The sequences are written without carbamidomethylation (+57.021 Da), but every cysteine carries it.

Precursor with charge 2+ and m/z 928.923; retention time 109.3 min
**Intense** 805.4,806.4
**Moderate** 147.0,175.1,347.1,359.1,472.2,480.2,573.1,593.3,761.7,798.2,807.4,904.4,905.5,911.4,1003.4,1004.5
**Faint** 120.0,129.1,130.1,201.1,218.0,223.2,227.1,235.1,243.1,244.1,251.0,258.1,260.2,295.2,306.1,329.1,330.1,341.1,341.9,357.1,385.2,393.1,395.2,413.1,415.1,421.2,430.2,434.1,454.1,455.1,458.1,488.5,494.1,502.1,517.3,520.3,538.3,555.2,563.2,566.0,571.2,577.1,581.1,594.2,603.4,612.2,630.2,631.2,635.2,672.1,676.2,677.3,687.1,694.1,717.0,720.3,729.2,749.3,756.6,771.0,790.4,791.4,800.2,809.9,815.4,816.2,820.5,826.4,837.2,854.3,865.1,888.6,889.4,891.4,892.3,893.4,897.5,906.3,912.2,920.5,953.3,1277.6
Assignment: CGESM[+15.9949]LCVVPDISAFR
ID confidence: 0.99
Modified residues: oxidation on M5; Monoisotopic mass: 1855.8267 Da; Bond coverage: 10 of 15; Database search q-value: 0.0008; From protein: Recombining binding protein suppressor of hairless (Rbpj, P31266); Residues: 423-438; Taxon: Mus musculus
Peak annotations: y1 = 175.1; y4 = 480.2; y5 = 593.3; y7 = 805.4; y8 = 904.4; y9 = 1003.4; b2 = 218.0; b3 = 347.1; b4 = 434.1; b5 = 581.1; b7 = 854.3; b8 = 953.3; b3-H2O = 329.1; b5-H2O = 563.2; b6-H2O = 676.2; Imm-F = 120.0; y5 isotope = 594.2; y7 isotope = 806.4; y8 isotope = 905.5; y9 isotope = 1004.5

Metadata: The sample originates from Mus musculus. Recorded for this sample: material: foetal testis; time: embryonic day 16.5; genotype: Spocd1 HA-tagged (Spocd1HA/+); treatment: benzonase; extract: anti-HA immunoprecipitation. Enzymatic digestion was performed using trypsin. Measured on Orbitrap Fusion Lumos (HCD). Fragment masses are of low resolution, good to about 0.5 m/z.